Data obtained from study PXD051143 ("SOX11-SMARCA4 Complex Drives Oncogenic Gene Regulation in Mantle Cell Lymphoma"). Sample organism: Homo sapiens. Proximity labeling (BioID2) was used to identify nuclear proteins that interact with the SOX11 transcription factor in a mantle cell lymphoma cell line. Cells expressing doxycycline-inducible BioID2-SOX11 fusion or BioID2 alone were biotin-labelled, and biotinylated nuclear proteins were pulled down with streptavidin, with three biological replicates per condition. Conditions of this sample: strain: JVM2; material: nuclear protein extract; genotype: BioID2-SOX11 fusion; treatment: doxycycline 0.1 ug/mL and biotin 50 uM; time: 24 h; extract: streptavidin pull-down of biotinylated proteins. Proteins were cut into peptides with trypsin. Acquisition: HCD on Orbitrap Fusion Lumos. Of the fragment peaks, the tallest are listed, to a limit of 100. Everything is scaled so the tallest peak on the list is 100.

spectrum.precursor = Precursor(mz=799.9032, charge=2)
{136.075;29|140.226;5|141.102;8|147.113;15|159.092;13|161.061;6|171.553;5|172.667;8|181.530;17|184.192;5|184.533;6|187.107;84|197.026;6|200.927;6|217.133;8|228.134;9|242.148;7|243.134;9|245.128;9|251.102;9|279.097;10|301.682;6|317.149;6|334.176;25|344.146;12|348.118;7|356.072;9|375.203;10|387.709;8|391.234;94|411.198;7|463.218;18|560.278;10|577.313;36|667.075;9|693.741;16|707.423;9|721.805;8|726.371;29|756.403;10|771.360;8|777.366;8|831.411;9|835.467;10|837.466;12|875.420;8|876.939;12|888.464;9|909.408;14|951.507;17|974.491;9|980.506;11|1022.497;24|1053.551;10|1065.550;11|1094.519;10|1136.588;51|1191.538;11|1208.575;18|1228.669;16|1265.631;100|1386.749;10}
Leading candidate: FK(+58.01)EANNFLWPFK
ID confidence: 75%
Alternative assignments: anything else (25%)
Neutral mass: 1597.792 Da
Annotated peaks:
147.113	y1
391.234	y3
577.313	y4
837.466	y6
951.507	y7
1065.550	y8
1136.588	y9
1265.631	y10
726.371	y11++
334.176	b2
463.218	b3
909.408	b7
1022.497	b8
1208.575	b9
317.149	b2-NH3
1191.538	b9-NH3
217.133	int PF-CO
245.128	int PF
375.203	int NFL
159.092	imm. W